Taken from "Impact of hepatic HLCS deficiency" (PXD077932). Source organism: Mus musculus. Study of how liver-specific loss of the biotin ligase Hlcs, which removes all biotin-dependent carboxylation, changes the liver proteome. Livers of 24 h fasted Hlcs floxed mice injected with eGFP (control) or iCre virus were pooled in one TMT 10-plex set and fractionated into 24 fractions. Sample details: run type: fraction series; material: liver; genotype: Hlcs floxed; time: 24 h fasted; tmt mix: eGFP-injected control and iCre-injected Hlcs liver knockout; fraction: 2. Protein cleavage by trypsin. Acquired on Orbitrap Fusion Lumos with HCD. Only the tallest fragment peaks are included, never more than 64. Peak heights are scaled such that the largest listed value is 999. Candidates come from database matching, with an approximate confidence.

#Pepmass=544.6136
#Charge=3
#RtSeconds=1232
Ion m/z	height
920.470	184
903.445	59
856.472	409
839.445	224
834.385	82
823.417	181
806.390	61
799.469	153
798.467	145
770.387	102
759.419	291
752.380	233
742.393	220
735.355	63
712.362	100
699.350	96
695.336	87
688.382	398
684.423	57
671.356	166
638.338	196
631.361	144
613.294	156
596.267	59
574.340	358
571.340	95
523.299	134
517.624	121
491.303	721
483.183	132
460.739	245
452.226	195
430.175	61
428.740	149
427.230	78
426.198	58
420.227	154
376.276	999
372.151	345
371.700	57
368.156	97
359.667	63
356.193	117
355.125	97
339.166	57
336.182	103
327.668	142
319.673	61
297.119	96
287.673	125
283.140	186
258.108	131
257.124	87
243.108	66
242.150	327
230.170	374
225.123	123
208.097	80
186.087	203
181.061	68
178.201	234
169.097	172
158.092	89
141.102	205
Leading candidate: LQNAADVPANM[+15.9949]DK[+229.1629]
ID confidence: 99%
Mods: oxidation on M11 and a TMT 6/10/11-plex tag on K13
Precursor error: +0.1 ppm
Share of listed intensity explained: 65%
Bond coverage: 10 of 12
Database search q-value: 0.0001
Protein match: Cytosolic purine 5'-nucleotidase (Nt5c2, Q3V1L4)
Position in protein: 9-21
Species: Mus musculus
Precursor neutral mass: 1630.819 Da
Order not fixed by the main ion series: L1-Q2, A5-D6
Assigned peaks: 376.276 (y1), 491.303 (y2), 638.338 (y3), 319.673 (y3²⁺), 752.380 (y4), 823.417 (y5), 920.470 (y6), 460.739 (y6²⁺), 242.150 (b2), 356.193 (b3), 427.230 (b4), 613.294 (b6), 712.362 (b7), 574.340 (y3-CH4SO), 287.673 (y3-CH4SO²⁺), 688.382 (y4-CH4SO), 735.355 (y4-NH3), 759.419 (y5-CH4SO), 806.390 (y5-NH3), 856.472 (y6-CH4SO), 903.445 (y6-NH3), 428.740 (y6-CH4SO²⁺), 452.226 (y6-NH3²⁺), 225.123 (b2-NH3), 339.166 (b3-NH3), 596.267 (b6-NH3), 695.336 (b7-NH3), 257.124 (internal NAA), 258.108 (internal AAD), 283.140 (internal PAN), 372.151 (internal NAAD), 430.175 (internal PANM[+15.9949]), 230.170 (tag ion)